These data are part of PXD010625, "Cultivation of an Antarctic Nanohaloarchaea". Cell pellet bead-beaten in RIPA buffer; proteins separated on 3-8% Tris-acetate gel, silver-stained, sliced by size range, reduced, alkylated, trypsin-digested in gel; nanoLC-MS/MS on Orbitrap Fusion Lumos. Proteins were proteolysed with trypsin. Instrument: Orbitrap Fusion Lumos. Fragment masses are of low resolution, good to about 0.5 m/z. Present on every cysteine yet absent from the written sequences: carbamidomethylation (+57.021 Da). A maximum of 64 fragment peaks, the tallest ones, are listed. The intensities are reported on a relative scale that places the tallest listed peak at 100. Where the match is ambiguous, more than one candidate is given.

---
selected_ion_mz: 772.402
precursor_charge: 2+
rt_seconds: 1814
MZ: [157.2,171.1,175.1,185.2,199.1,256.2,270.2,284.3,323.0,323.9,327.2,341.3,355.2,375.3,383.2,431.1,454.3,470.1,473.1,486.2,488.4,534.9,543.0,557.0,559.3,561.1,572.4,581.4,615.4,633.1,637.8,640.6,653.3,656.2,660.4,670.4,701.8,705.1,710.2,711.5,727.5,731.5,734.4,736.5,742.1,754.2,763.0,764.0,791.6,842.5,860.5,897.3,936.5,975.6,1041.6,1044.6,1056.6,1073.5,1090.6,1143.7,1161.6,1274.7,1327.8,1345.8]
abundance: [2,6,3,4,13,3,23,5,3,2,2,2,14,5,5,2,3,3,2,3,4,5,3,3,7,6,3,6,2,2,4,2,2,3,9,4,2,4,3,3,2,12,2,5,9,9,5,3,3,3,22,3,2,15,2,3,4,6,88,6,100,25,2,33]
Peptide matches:
#1 VVALAN(deam)DEATAIAER [high]
Modifications: deamidation on N6
Elemental formula: C65H110N18O25
Theoretical neutral mass: 1542.7890 Da
Share of listed intensity explained: 76%
Bond coverage: 12 of 14
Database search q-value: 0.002
Neutral mass: 1542.789 Da
Residues whose order the peaks leave open: A13-E14
Peak labels: 175.1 -> y1; 375.3 -> y3; 488.4 -> y4; 559.3 -> y5; 660.4 -> y6; 731.5 -> y7; 860.5 -> y8; 975.6 -> y9; 1090.6 -> y10; 1161.6 -> y11; 581.4 -> y11 2+; 1274.7 -> y12; 1345.8 -> y13; 199.1 -> b2; 270.2 -> b3; 383.2 -> b4; 454.3 -> b5; 1056.6 -> b11; 157.2 -> y1-H2O; 842.5 -> y8-H2O; 1073.5 -> y10-NH3; 1143.7 -> y11-H2O; 171.1 -> a2; 355.2 -> a4